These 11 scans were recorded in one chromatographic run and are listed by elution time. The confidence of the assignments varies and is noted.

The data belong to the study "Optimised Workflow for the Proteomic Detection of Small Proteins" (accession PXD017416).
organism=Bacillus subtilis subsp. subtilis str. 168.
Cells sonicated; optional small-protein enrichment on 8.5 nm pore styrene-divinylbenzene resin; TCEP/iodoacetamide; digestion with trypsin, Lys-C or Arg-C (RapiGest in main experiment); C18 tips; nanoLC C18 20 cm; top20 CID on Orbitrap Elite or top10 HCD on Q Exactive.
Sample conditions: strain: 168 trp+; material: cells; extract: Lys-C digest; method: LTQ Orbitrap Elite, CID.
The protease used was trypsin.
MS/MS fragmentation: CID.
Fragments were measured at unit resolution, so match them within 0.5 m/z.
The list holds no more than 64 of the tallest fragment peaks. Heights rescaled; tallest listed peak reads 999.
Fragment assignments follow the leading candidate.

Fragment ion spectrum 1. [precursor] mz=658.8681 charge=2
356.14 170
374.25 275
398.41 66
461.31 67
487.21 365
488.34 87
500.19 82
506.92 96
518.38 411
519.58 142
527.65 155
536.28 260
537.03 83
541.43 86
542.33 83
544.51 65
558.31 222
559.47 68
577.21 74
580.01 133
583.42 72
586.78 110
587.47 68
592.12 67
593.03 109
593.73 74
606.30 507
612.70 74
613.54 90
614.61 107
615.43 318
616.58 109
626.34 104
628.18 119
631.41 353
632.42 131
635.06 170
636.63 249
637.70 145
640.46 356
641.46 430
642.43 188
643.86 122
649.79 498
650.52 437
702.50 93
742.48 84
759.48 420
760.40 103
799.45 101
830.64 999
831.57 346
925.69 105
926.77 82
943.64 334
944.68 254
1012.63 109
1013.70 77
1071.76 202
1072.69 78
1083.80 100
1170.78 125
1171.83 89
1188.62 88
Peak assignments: 461.31 (y4), 518.38 (y5 +G), 631.41 (y6 +L), 759.48 (y7 +Q), 830.64 (y8 +A), 943.64 (y9 +I), 1071.76 (y10 +Q), 374.25 (b3 +(cam)-STQ), 487.21 (b4 +I), 558.31 (b5 +A), 799.45 (b7 +QL), 1012.63 (b9 +GR), 1083.80 (b10 +A), 1170.78 (b11 +S), 742.48 (y7-NH3), 356.14 (b3-H2O), 649.79 (p-H2O++), 488.34 (b4 isotope), 559.47 (b5 isotope), 632.42 (y6 isotope), 760.40 (y7 isotope), 831.57 (y8 isotope), 944.68 (y9 isotope), 1013.70 (b9 isotope), 1072.69 (y10 isotope), 1171.83 (b11 isotope)
Best match: (cam)-STQIAQLGRASK
Confidence in the match: 70%

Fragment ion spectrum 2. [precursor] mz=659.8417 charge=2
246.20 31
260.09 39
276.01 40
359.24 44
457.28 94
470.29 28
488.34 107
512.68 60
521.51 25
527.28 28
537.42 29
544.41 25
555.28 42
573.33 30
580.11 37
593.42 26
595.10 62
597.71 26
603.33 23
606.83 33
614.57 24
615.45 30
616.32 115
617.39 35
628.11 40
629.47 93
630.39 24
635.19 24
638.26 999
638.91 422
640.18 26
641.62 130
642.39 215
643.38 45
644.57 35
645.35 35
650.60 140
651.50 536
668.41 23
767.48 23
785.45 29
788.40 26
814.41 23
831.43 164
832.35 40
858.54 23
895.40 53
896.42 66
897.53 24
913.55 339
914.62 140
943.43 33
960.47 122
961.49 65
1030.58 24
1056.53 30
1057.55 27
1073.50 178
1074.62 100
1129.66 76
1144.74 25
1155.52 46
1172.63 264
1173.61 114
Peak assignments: 246.20 (y2 +VK), 359.24 (y3 +L), 488.34 (y4 +E), 603.33 (y5 +D), 913.55 (y8 +PGR), 457.28 (y8++), 831.43 (b7), 960.47 (b8 +E), 1073.50 (b9 +L), 1172.63 (b10 +V), 470.29 (y4-H2O), 260.09 (b2-H2O), 814.41 (b7-NH3), 943.43 (b8-NH3), 1056.53 (b9-NH3), 1155.52 (b10-NH3), 832.35 (b7 isotope), 914.62 (y8 isotope), 961.49 (b8 isotope), 1074.62 (b9 isotope), 1173.61 (b10 isotope)
Best match: (carb)-SFQPGRDELVK
Confidence in the match: 85%
Share of listed intensity explained: 34%
Organism: Bacillus subtilis
Order not shown by the fragments: S1-Q3, P4-R6

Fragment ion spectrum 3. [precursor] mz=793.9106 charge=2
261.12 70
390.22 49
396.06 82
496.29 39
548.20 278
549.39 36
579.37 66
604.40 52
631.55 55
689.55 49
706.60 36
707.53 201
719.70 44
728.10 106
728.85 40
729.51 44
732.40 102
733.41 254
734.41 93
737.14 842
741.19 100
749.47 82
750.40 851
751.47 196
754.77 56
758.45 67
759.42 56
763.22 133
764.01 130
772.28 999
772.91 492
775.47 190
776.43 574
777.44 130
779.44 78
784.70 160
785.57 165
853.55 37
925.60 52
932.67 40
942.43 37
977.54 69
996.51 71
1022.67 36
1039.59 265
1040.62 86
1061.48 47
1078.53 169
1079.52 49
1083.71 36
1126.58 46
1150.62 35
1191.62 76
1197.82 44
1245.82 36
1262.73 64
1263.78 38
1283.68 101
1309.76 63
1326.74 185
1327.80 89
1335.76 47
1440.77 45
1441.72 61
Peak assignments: 261.12 (y2 +NK), 390.22 (y3 +E), 548.20 (y5 +SA), 734.41 (y7 +AD), 977.54 (y9 +SR), 1078.53 (y10 +T), 1191.62 (y11 +L), 1262.73 (y12 +A), 737.14 (y14++ +PI), 396.06 (b4), 853.55 (b8), 1039.59 (b10 +AD), 1126.58 (b11 +S), 1326.74 (b13 +AE), 1440.77 (b14 +N), 1061.48 (y10-NH3), 728.10 (y14-H2O++), 1022.67 (b10-NH3), 1309.76 (b13-NH3), 784.70 (p-H2O++), 549.39 (y5 isotope), 1040.62 (b10 isotope), 1079.52 (y10 isotope), 1263.78 (y12 isotope), 1327.80 (b13 isotope)
Best match: (carb)-APIALTSRADSAENK
Confidence in the match: 85%
Share of listed intensity explained: 35%
Organism: Bacillus subtilis
Order not shown by the fragments: P2-I3, S7-R8, A9-D10

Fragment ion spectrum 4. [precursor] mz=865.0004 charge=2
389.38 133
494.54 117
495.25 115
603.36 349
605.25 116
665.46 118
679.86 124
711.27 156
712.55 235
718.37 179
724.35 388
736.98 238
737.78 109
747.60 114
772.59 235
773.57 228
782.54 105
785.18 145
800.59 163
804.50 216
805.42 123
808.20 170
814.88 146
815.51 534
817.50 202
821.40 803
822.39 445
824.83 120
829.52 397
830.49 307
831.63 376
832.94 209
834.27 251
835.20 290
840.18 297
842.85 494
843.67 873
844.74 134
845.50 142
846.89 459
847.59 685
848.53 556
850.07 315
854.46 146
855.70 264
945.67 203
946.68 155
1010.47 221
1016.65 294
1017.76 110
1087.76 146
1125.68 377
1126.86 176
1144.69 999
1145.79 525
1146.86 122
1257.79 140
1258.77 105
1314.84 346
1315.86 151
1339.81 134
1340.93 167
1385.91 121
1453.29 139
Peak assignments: 389.38 (y3 +LEK), 603.36 (y5 +TI), 718.37 (y6 +D), 817.50 (y7 +V), 945.67 (y8 +K), 1016.65 (y9 +A), 1087.76 (y10 +A), 1144.69 (y11 +G), 1257.79 (y12 +I), 1314.84 (y13 +G), 1385.91 (y14 +A), 736.98 (y15++ +S), 772.59 (y16++ +A), 808.20 (y17++ +A), 712.55 (b9), 1125.68 (b13), 1339.81 (b15 +TI), 855.70 (p-H2O++), 946.68 (y8 isotope), 1017.76 (y9 isotope), 1126.86 (b13 isotope), 1145.79 (y11 isotope), 1258.77 (y12 isotope), 1315.86 (y13 isotope)
Best match: LAASAGIGAAKVDTILEK at M+1
Confidence in the match: 99%
Share of listed intensity explained: 35%
Organism: Bacillus subtilis
Order not shown by the fragments: T14-I15, L16-K18

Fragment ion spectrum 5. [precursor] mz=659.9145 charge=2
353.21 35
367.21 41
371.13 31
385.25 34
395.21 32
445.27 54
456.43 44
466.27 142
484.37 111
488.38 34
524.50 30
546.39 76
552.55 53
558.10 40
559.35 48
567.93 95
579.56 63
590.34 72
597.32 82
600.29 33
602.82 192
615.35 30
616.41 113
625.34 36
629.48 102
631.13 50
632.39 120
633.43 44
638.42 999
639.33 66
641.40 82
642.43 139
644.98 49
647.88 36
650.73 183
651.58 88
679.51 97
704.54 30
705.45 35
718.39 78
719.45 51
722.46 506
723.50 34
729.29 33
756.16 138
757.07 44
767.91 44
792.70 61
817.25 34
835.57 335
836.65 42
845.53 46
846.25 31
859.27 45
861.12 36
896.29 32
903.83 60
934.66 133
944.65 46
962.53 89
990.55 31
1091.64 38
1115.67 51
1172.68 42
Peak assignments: 488.38 (y4), 625.34 (y5 +H), 722.46 (y6 +P), 835.57 (y7 +L), 934.66 (y8 +V), 567.93 (y10++ +SL), 385.25 (b4), 484.37 (b5 +V), 597.32 (b6 +L), 944.65 (b9 +PHL), 1115.67 (b10 +K(carb)), 1172.68 (b11 +G), 705.45 (y6-NH3), 367.21 (b4-H2O), 466.27 (b5-H2O), 456.43 (a5), 650.73 (p-H2O++), 723.50 (y6 isotope), 836.65 (y7 isotope)
Best match: ALSLVLPHLK(carb)GK
Confidence in the match: 90%
Share of listed intensity explained: 35%
Organism: Bacillus subtilis
Order not shown by the fragments: A1-L2, S3-L4

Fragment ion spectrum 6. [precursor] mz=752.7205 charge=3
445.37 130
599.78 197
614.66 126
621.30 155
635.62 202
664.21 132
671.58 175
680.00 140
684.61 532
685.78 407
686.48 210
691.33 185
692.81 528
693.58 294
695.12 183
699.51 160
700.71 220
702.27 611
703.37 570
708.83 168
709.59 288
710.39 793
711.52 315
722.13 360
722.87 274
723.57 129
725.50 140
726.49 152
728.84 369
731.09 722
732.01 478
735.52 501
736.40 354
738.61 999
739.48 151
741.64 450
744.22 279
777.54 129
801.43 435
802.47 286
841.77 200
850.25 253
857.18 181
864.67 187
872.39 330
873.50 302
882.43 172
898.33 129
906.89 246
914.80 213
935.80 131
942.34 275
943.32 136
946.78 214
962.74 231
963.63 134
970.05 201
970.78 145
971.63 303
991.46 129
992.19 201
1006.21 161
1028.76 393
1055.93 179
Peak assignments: 445.37 (y4), 702.27 (y6 +QE), 801.43 (y7 +V), 872.39 (y8 +A), 692.81 (b12++), 728.84 (b13++ +A), 991.46 (b18++), 802.47 (y7 isotope)
Best match: SEVLEQK(carb)LNDNAAVQEAVQK
Confidence in the match: 60%
Close rivals: (carb)-SEVLEQKLNDNAAVQEAVQK [25%]
Organism: Bacillus subtilis

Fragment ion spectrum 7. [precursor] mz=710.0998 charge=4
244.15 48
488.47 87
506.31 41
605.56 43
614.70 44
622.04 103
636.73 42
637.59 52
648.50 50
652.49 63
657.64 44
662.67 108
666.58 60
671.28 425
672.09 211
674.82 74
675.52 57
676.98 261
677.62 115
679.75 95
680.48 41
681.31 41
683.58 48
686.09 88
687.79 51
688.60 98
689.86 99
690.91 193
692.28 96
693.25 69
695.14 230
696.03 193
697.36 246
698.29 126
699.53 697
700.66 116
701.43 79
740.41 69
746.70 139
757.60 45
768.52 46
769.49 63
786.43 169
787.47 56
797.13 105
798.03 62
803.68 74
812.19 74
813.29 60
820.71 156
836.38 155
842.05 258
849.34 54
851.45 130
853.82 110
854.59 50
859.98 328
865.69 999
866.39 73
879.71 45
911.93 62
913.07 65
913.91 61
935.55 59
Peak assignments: 740.41 (y6), 746.70 (y19+++), 851.45 (y22+++ +ADK), 836.38 (y7-NH3), 697.36 (b6-NH3), 698.29 (b6-NH3 isotope)
Best match: (carb)-DQADKITLTSRAFHNDQLGPFYEK
Confidence in the match: 45%
Close rivals: DQADK(carb)ITLTSRAFHNDQLGPFYEK [35%]

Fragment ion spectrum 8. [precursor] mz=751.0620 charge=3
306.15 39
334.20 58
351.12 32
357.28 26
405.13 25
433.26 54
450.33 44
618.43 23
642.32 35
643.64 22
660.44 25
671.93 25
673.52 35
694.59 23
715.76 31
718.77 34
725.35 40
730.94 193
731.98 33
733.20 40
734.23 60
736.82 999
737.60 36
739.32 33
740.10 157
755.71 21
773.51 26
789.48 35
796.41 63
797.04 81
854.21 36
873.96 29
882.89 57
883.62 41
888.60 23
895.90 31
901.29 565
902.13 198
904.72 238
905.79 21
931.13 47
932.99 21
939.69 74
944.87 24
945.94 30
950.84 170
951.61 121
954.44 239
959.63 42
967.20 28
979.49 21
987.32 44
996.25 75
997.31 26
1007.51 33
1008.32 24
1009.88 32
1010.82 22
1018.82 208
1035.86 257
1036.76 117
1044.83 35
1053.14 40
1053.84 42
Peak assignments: 618.43 (y5), 789.48 (y6 +K(carb)), 888.60 (y7 +V), 959.63 (y8 +A), 740.10 (y13++), 904.72 (y16++ +TDI), 954.44 (y17++ +V), 1018.82 (y18++ +E), 773.51 (b7), 730.94 (y13-H2O++), 642.32 (b6-H2O)
Best match: NTEVTDIPDHAVAVK(carb)MLLNK
Confidence in the match: 90%
Share of listed intensity explained: 23%
Organism: Bacillus subtilis
Order not shown by the fragments: N1-T2, T5-I7, P8-V12, M16-K20

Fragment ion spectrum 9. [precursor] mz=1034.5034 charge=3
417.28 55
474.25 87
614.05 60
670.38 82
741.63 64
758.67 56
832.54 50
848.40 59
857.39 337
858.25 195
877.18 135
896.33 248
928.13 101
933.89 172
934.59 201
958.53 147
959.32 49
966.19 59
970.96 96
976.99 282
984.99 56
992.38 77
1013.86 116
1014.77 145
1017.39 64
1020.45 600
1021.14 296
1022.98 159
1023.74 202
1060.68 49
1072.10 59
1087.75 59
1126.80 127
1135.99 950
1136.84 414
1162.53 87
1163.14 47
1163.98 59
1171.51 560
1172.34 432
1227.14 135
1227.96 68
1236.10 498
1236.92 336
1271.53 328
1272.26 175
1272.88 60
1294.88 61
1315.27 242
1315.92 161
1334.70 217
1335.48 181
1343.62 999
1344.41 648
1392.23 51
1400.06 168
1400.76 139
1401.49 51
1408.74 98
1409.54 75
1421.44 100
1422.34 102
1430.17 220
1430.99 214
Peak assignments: 741.63 (y7), 857.39 (y15++), 1022.98 (y18++ +ESD), 1135.99 (y20++ +PE), 1171.51 (y21++ +A), 1236.10 (y22++ +E), 1271.53 (y23++ +A), 1343.62 (y25++ +GS), 1400.06 (y26++ +I), 417.28 (b3 +(carb)-MEI), 474.25 (b4 +G), 832.54 (b8), 1126.80 (y20-H2O++)
Best match: (carb)-MEIGSAEAPEESDNMEIRGRDLLTGLPK
Confidence in the match: 35%

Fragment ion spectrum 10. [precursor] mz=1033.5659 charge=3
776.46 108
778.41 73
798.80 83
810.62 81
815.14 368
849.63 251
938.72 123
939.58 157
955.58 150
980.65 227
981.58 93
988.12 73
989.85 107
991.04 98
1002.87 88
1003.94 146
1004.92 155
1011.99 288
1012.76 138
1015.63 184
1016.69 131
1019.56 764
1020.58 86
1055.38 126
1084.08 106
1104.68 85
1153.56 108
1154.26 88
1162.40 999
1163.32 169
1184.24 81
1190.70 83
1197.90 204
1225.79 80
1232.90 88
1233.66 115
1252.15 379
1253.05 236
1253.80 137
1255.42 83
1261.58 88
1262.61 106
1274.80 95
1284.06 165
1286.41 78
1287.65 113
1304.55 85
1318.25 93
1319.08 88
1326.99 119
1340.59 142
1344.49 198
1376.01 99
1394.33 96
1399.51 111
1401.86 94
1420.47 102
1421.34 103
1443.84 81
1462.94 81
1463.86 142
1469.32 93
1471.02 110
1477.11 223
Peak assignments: 776.46 (y7), 1190.70 (y11), 1304.55 (y12 +N), 1401.86 (y13 +P), 815.14 (y15++ +AR), 1344.49 (y25++), 778.41 (b7), 1055.38 (b19++), 1104.68 (b20++ +V), 1162.40 (b21++ +D), 1197.90 (b22++ +A), 1420.47 (b26++), 1477.11 (b27++ +L), 849.63 (b15++ or a8)
Best match: (carb)-IRVPLGVVGMIYEARPNVTVDAATLC(cam)LK
Confidence in the match: 70%

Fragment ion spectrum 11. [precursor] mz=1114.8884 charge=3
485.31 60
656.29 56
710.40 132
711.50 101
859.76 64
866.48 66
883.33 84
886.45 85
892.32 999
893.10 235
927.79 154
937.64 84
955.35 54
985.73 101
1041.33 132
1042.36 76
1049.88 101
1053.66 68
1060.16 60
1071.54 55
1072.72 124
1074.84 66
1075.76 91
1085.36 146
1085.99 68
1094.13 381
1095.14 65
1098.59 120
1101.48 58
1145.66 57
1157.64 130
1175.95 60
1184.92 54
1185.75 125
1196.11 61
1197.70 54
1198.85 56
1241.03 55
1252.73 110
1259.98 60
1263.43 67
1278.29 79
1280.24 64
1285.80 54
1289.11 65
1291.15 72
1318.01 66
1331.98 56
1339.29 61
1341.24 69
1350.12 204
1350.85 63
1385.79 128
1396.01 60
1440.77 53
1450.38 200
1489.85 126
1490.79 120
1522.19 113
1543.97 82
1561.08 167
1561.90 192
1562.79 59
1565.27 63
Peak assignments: 710.40 (y6), 1157.64 (y10), 1285.80 (y11 +Q), 892.32 (y15++), 927.79 (y16++ +A), 1041.33 (y18++ +NL), 1184.92 (y21++ +SLS), 1350.12 (y24++ +GSW), 1489.85 (b15), 1561.08 (b16 +A), 1252.73 (b24++), 1075.76 (y19-H2O++), 485.31 (b5-H2O), 1490.79 (b15 isotope), 1561.90 (b16 isotope)
Best match: (carb)-SITTGAAGSWSLSNLAPRMLQGNFEPGFYVK
Confidence in the match: 35%